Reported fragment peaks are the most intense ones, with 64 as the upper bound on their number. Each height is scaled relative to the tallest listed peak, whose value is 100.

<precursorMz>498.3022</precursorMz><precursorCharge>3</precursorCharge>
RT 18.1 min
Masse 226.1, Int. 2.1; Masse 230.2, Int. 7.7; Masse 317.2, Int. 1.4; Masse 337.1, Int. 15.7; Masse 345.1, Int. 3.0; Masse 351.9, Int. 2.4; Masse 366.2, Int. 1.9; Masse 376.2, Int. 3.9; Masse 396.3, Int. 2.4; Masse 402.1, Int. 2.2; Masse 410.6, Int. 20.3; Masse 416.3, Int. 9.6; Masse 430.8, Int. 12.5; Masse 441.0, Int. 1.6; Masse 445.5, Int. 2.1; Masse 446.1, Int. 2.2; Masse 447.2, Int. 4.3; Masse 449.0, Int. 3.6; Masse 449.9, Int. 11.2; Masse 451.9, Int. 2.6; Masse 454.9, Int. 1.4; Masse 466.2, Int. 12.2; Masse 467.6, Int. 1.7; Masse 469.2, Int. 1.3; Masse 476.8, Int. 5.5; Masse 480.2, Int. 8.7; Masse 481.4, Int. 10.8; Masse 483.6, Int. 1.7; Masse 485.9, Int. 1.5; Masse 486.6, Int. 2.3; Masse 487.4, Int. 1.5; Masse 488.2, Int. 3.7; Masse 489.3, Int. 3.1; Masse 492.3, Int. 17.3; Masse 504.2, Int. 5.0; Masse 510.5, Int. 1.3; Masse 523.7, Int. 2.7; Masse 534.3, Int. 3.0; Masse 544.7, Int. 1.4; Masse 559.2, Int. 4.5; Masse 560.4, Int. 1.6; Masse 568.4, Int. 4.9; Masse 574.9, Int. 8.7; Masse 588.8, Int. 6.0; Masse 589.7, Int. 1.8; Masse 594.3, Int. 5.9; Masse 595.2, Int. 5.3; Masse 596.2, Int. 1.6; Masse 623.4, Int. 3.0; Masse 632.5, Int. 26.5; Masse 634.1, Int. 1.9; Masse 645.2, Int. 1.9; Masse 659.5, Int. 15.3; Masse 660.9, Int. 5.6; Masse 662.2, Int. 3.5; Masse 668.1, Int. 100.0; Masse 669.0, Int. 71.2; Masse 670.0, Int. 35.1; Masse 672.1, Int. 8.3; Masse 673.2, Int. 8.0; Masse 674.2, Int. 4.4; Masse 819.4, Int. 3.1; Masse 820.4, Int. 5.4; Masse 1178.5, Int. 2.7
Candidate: (tmt)-DK(tmt)EQSAK(tmt)
Confidence: 0.90
Formula: C56[13C]12H116N13[15N]3O20
Precursor mass error: -1.2 ppm
Precursor neutral mass: 1491.885 Da
Stretches of unproven order: none
Marked peaks: {"345.1": "b1", "351.9": "b2²⁺", "376.2": "y1", "396.3": "y5²⁺", "416.3": "b3²⁺", "447.2": "y2", "480.2": "b4²⁺", "492.3": "precursor-H2O³⁺", "523.7": "b5²⁺", "534.3": "y3", "574.9": "y6²⁺", "662.2": "y4"}

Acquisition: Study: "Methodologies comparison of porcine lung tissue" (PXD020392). The origin of the sample is Sus scrofa domesticus. Sample conditions: material: lung tissue; tmt mix: control and hydrogen sulfide inhalation lung samples; fraction: fraction 4. enzyme=trypsin. Fragmentation was carried out by CID, with Orbitrap Fusion Lumos as the instrument. Fragment masses are of low resolution, good to about 0.5 m/z.